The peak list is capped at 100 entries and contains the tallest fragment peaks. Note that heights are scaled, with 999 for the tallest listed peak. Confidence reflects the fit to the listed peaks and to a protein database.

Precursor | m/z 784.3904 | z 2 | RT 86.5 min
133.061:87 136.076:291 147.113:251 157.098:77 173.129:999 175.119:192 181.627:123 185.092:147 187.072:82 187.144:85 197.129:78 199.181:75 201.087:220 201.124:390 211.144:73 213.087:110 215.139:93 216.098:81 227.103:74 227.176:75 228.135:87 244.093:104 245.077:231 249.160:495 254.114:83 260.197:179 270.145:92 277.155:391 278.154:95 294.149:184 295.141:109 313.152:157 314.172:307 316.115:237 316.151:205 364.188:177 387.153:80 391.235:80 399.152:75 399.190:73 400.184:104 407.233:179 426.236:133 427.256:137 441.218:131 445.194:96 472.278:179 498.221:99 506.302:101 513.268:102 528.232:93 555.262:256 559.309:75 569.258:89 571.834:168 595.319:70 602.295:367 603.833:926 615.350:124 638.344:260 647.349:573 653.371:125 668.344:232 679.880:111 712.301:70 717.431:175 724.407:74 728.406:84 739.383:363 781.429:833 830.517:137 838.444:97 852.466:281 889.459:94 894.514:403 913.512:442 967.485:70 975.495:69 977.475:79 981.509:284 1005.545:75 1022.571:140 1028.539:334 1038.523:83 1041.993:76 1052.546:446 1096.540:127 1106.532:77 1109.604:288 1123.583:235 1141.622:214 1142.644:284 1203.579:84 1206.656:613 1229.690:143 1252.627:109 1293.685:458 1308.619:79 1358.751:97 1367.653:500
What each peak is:
147.11 y1 +K
278.15 y2 +M
441.22 y3 +Y
555.26 y4 +N
668.34 y5 +L
739.38 y6 +A
852.47 y7 +L
981.51 y8 +E
1052.55 y9 +A
1123.58 y10 +A
1252.63 y11 +E
1367.65 y12 +D
201.12 b2 +TV
316.15 b3 +D
445.19 b4 +E
498.22 b5-H2O
569.26 b6-H2O
173.13 a2
314.17 internal-AEL
316.12 internal-DEA
387.15 internal-DEAA
427.26 internal-ELAL
136.08 imm(Y)
Peptide candidates:
#1 TVDEAAELALNYMK (prob. 99%)
Modified residues: none; Elemental formula: C68H110N16O24S; Precursor mass error: +4.0 ppm; Matched intensity: 31%; Cleavages seen: 12 of 13; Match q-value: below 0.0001; Neutral mass: 1566.766 Da; Order not shown by the fragments: T1-V2

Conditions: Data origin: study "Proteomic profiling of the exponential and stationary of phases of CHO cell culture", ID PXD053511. Material from Cricetulus griseus was analysed. The sample: strain: CHO-K1GS (non-antibody producing); material: cell pellet; medium: CD FortiCHO with 4 mM L-glutamine; treatment: cycloheximide before harvest; dose: 100 µg/ml for 5 min; time: 96 h (exponential phase). The proteins had been digested by trypsin. Setup: Orbitrap Eclipse, HCD.